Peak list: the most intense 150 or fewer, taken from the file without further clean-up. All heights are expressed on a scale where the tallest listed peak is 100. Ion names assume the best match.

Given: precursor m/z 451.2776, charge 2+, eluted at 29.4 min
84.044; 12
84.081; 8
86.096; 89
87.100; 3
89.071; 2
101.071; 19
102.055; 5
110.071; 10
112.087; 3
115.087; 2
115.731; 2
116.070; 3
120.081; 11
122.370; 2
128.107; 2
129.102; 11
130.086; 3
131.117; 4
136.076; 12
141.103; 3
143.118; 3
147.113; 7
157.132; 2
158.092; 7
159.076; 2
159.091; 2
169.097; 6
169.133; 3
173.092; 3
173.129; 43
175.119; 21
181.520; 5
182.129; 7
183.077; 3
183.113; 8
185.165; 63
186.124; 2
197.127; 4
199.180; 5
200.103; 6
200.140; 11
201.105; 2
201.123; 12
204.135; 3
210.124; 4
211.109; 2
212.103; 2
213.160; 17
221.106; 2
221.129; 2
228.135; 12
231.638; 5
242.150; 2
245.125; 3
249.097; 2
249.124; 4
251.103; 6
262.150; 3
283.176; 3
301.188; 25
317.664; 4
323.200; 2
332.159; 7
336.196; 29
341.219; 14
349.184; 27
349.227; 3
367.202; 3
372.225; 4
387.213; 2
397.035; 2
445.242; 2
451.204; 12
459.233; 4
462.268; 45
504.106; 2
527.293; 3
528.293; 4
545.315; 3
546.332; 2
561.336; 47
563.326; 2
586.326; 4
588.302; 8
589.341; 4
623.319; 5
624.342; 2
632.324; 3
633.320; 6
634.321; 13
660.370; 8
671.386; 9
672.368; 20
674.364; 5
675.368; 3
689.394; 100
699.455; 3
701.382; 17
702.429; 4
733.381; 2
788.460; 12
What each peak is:
ion	m/z
y1 +R	175.119
y2 +S	262.150
y3 +S	349.184
y4 +I	462.268
y4²⁺	231.638
y5 +V	561.336
y6 +Q	689.394
y7 +V	788.460
b2 +LV	213.160
b3 +Q	341.219
y1-NH3	158.092
y2-NH3	245.125
y3-NH3	332.159
y4-NH3	445.242
y6-H2O	671.386
y6-NH3	672.368
y6-H2O²⁺	336.196
a2	185.165
internal-IS-CO	173.129
internal-IS-H2O	183.113
internal-VQ-CO	200.140
internal-IS	201.123
internal-VQ	228.135
Imm-Q-NH3	84.044
Imm-L/I	86.096
Imm-Q	101.071
Imm-R-NH3	112.087
Imm-L/I+i	87.100
Possible sequences: {"LVQVISSR": "99%"}
Chemical formula: C39H72N12O12 | Calculated monoisotopic mass: 900.5393 Da | Bond coverage: 7 of 7 | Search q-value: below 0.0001 | Organism: Toxoplasma gondii | Order taken from the database: none

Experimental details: Organism(s): Toxoplasma gondii ME49. Protease for the digest: trypsin. Which instrument? Orbitrap Eclipse.